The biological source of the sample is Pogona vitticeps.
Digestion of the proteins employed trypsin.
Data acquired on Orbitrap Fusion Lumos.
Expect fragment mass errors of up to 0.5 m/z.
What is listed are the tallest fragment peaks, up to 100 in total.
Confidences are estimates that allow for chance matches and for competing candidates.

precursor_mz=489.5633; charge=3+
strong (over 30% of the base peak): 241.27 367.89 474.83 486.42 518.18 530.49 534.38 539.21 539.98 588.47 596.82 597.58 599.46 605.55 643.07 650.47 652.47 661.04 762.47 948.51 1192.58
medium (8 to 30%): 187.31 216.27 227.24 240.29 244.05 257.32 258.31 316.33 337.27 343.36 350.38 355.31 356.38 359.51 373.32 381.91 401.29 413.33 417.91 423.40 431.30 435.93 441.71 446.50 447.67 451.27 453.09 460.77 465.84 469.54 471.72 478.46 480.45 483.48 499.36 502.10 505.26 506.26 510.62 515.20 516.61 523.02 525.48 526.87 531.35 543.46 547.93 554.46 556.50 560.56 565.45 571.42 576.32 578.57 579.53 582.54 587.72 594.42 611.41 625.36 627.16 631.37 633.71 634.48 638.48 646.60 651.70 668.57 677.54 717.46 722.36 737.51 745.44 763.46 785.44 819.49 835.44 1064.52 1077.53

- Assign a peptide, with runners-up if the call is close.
  KKNDIYGEEDQQ [confident]

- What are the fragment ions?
  257.32 → b2
381.91 → b6^2
474.83 → b8^2
486.42 → b4
530.49 → b9-H2O^2
539.21 → b9^2
571.42 → a5
596.82 → b10^2
599.46 → b5
661.04 → b11^2
762.47 → b6
763.46 → b6 M+1
819.49 → b7
948.51 → b8
1077.53 → b9
1192.58 → b10

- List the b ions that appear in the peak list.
  b2, b4, b5, b6, b7, b8, b9, b10 and b11.

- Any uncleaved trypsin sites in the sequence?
  Missed cleavage count: 2; located after K1 and K2.

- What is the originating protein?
  Rab GDP dissociation inhibitor (GDI2, A0ABM5GLL2), residues 553 to 564.